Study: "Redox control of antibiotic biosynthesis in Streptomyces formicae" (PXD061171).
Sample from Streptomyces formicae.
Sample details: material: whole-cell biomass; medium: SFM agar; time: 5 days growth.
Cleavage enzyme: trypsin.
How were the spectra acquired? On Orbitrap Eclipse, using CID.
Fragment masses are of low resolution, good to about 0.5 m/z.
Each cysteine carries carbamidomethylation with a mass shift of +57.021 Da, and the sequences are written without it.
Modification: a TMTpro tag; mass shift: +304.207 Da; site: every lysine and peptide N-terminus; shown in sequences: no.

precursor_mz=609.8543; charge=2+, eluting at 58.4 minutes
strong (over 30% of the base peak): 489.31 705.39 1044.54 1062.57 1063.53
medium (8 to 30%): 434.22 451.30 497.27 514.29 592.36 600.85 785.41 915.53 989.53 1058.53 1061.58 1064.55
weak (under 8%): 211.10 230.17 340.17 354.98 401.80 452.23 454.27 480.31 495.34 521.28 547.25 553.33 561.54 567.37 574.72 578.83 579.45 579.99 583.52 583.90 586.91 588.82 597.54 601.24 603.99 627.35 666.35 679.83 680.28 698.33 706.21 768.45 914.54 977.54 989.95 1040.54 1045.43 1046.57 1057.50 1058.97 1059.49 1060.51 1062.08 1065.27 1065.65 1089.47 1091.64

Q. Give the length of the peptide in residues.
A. 8 residues long.

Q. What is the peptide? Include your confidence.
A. ESALPLER
Confidence: 0.99

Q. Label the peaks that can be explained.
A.
| m/z | ion |
|---|---|
| 434.22 | b1 |
| 497.27 | y4-17 |
| 514.29 | y4 |
| 521.28 | b2 |
| 592.36 | b3 |
| 600.85 | p-18^2+ |
| 627.35 | y5 |
| 698.33 | y6 |
| 705.39 | b4 |
| 706.21 | b4 isotope |
| 768.45 | y7-17 |
| 785.41 | y7 |
| 915.53 | b6 |
| 1044.54 | b7 |
| 1045.43 | b7 isotope |

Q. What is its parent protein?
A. Hydrolase TatD (KY5_6937, A0A291QKI0), residues 155 to 162.

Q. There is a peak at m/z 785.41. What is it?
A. That's y7 at m/z 785.41, in other words the last 7 residues (SALPLER), charge 1+.